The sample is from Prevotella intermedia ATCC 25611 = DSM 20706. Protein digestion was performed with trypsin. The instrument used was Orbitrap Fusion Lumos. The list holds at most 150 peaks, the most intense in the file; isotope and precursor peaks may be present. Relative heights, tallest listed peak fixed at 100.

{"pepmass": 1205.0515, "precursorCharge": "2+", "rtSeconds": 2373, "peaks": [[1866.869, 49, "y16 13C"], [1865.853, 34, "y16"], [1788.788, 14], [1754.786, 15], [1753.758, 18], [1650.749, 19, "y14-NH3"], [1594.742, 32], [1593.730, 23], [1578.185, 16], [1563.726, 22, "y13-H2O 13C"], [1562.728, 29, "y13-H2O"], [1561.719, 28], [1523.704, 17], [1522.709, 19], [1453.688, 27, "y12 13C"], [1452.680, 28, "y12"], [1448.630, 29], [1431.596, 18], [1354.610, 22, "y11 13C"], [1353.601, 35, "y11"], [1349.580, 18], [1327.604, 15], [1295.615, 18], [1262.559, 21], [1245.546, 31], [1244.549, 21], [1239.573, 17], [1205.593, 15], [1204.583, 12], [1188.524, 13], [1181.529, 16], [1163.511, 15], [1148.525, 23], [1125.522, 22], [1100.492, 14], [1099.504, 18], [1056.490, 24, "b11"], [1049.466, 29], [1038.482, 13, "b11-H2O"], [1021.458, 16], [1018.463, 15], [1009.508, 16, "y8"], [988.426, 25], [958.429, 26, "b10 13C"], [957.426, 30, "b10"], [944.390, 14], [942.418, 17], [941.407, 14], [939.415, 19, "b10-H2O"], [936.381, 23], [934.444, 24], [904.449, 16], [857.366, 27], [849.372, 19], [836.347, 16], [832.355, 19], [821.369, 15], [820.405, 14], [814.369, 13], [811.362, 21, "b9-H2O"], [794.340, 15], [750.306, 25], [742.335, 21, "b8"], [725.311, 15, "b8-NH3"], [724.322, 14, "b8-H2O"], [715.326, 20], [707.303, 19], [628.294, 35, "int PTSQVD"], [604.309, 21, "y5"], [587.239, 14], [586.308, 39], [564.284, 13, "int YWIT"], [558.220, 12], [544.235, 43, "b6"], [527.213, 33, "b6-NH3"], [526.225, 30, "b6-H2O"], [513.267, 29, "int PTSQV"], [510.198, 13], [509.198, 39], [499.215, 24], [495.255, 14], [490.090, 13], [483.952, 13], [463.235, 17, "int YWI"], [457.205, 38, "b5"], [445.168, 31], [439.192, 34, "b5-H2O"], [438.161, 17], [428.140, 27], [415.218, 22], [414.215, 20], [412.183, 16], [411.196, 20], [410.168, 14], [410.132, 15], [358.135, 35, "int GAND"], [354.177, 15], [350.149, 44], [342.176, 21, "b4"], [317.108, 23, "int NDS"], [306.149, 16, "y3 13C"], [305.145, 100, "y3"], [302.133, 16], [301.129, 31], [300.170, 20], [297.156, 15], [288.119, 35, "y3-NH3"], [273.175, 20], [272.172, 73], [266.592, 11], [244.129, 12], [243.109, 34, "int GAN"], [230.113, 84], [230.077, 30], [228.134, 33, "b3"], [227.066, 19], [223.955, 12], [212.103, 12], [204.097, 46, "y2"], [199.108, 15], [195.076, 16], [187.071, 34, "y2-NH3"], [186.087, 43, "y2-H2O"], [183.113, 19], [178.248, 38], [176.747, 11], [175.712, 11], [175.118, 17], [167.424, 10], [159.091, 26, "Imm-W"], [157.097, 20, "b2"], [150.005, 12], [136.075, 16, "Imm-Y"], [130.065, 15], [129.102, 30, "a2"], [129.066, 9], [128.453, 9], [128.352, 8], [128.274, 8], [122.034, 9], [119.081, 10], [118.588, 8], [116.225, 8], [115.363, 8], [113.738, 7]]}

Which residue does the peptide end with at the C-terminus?
Residue: glycine (G).

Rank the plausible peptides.
VGANDSPTSQVDNDNKYWITQG, almost certain, 99%